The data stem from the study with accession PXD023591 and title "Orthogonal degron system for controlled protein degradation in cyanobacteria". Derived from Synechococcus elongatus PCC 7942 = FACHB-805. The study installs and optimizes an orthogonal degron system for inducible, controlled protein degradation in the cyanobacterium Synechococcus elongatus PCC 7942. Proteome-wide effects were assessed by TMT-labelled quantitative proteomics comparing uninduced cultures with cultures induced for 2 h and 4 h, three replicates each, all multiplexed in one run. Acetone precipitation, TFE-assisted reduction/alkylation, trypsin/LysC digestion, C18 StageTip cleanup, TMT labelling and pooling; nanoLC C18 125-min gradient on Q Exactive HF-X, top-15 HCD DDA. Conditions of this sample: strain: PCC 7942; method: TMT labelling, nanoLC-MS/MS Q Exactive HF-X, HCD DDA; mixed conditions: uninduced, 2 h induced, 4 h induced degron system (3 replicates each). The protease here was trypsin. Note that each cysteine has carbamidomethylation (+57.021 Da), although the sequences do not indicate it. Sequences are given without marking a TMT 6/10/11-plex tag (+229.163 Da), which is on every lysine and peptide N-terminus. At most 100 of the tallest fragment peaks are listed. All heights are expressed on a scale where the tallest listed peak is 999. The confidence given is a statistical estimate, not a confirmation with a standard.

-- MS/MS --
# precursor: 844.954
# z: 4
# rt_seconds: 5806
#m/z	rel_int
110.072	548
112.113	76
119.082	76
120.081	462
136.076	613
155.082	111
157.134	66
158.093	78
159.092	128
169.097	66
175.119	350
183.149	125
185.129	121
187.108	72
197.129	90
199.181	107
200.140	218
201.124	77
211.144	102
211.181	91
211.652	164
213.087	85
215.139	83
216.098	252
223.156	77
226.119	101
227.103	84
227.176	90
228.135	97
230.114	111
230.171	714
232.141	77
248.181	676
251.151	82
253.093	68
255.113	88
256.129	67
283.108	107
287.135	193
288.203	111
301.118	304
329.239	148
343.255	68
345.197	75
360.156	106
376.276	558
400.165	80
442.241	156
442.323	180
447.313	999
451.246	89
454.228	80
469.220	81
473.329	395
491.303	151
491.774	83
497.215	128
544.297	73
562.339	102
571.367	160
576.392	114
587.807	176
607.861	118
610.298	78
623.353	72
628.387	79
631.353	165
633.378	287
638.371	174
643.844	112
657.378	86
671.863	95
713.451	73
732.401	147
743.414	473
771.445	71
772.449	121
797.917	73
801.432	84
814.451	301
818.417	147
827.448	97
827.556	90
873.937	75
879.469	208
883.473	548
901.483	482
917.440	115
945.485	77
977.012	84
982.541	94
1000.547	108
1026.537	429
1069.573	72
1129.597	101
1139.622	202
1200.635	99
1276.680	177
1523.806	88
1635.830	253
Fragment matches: 175.119 (y1 +R), 232.141 (y2 +G), 631.353 (y7), 732.401 (y8 +T), 879.469 (y9 +F), 1026.537 (y10 +F), 1139.622 (y11 +I), 1276.680 (y12 +H), 1635.830 (y15 +PFD), 818.417 (y15++), 329.239 (b1 +V), 442.323 (b2 +L), 571.367 (b3 +E), 628.387 (b4 +G), 743.414 (b5 +D), 814.451 (b6 +A), 901.483 (b7 +S), 1000.547 (b8 +V), 158.093 (y1-NH3), 873.937 (y16-NH3++), 883.473 (b7-H2O), 982.541 (b8-H2O), 1069.573 (b9-H2O), 216.098 (internal TGG), 230.114 (internal GTA), 287.135 (internal SQA), 360.156 (internal PFD), 400.165 (internal FDH), 497.215 (internal PFDH), 610.298 (internal PFDHI), 110.072 (imm(H)), 120.081 (imm(F)), 230.171 (tag ion)
Likeliest peptide: VLEGDASVSQALITQPFDHIFFTGGTAIGR
Match probability: 0.99
PTMs: only the fixed ones
Monoisotopic mass: 3375.7666 Da
Explained intensity: 44%
Bonds covered: 17 of 29
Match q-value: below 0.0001
Neutral mass: 3375.787 Da
Residues whose order the peaks leave open: S9-Q15, P16-D18, G24-I28